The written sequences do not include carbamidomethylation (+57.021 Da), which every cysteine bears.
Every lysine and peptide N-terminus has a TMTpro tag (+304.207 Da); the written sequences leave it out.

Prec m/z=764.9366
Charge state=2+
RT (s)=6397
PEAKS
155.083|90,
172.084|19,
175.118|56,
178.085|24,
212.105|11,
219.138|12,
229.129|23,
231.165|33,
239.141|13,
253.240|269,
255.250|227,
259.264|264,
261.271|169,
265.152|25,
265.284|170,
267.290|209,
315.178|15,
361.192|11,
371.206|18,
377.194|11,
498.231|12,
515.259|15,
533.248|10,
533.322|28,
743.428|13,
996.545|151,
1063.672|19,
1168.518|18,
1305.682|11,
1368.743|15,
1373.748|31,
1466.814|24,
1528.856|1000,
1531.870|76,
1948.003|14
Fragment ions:
mz,ion
175.118,y1
498.231,y5-NH3
515.259,y5
533.322,b2
996.545,y10
1528.856,prec
Rank 1: LDPGLTLGPGER (90%)
Elemental formula: C61[13C]7H114N16[15N]2O21 | Calculated monoisotopic mass: 1527.8581 Da | Mass error: +0.3 ppm | Matched intensity: 41% | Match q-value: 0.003 | Residues the ladder does not order: L1-D2, P3-L7, G8-E11

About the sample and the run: The sample was taken from Cricetulus griseus. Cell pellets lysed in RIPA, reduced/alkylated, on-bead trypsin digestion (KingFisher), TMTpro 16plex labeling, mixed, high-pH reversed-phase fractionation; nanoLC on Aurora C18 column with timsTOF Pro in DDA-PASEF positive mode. Recorded for this sample: run type: fraction series; strain: CHO-K1 GS; material: cells; extract: tryptic peptides, high pH reversed-phase fraction; fraction: fraction 2. Protease: trypsin. The instrument was timsTOF Pro.